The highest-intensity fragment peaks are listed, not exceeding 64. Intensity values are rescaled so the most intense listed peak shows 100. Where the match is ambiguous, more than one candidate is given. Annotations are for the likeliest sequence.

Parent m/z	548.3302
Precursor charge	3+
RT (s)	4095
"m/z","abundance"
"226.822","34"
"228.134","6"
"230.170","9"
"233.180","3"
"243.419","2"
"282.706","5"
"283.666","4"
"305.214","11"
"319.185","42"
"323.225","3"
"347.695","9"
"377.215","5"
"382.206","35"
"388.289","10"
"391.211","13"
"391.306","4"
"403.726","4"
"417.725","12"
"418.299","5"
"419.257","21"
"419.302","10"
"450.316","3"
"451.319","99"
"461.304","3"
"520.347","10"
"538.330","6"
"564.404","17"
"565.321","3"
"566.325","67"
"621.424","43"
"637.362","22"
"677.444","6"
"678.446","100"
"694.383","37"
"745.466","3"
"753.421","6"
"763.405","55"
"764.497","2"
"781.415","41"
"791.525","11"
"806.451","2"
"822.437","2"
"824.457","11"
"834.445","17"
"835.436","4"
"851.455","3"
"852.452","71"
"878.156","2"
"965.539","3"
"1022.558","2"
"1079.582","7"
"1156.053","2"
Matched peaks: y1 = 451.319 | y2 = 564.404 | y2^2 = 282.706 | y3 = 621.424 | y4 = 678.446 | y5 = 791.525 | b1 = 419.257 | b2 = 566.325 | b3 = 637.362 | b4 = 694.383 | b5 = 781.415 | b6 = 852.452 | b7 = 965.539 | b8 = 1022.558 | b9 = 1079.582 | b5-H2O = 763.405 | b6-H2O = 834.445 | a2 = 538.330 | a5 = 753.421 | a6 = 824.457 | internal IGG = 228.134 | intact tag = 305.214
Putative IDs: {"[+304.2071]-NFAGSAIGGLK[+304.2071]": 0.99}
Mods: a TMTpro tag on the N-terminus and a TMTpro tag on K11; Formula: C62[13C]14H125N15[15N]4O20; Calculated mass: 1641.9699 Da; Mass error: -0.7 ppm; Bonds covered: 10 of 10; Taxon: Bdellovibrio bacteriovorus; Order not shown by the fragments: none

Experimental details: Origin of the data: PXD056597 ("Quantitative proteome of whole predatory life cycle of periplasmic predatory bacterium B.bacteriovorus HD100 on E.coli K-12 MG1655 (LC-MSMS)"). The sample analysed here came from Bdellovibrio bacteriovorus HD100. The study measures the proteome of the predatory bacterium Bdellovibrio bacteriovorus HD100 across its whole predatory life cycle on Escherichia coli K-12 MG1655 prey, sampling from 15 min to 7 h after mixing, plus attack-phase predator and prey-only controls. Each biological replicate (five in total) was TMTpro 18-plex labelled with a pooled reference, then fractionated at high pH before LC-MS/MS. Experimental condition: strain: HD100 and K-12 MG1655; material: cell pellet; genotype: wild type; medium: Ca/HEPES buffer. The enzyme used for digestion was trypsin. Which instrument? Orbitrap Fusion Lumos.